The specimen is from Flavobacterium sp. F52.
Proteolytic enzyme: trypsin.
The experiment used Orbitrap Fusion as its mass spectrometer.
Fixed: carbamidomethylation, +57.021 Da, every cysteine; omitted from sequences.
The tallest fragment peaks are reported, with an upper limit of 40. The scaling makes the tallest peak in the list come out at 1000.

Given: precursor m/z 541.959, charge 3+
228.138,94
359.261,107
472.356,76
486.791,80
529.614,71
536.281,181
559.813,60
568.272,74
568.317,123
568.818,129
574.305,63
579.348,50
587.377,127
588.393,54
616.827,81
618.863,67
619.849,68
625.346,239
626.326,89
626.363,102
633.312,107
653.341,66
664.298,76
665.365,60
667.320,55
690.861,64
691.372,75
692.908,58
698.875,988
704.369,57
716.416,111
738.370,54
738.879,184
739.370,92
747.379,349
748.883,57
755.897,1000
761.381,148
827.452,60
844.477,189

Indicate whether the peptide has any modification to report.
Nope.

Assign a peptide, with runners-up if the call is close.
LNFNYKQEDLIVK
Match probability: 99%

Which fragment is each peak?
y(3) (359.261), y(4) (472.356), y(5) (587.377), y(6) (716.416), y(7) (844.477), y(8) 2+ (486.791), y(9) 2+ (568.317), y(10) 2+ (625.346), y(11) 2+ (698.875), y(12) 2+ (755.897), b(2) (228.138), b(10) 2+ (633.312), y(7)-NH3 (827.452), y(9)-NH3 2+ (559.813), y(10)-NH3 2+ (616.827), y(12)-NH3 2+ (747.379), precursor-NH3 3+ (536.281), y(9) 2+ iso1 (568.818)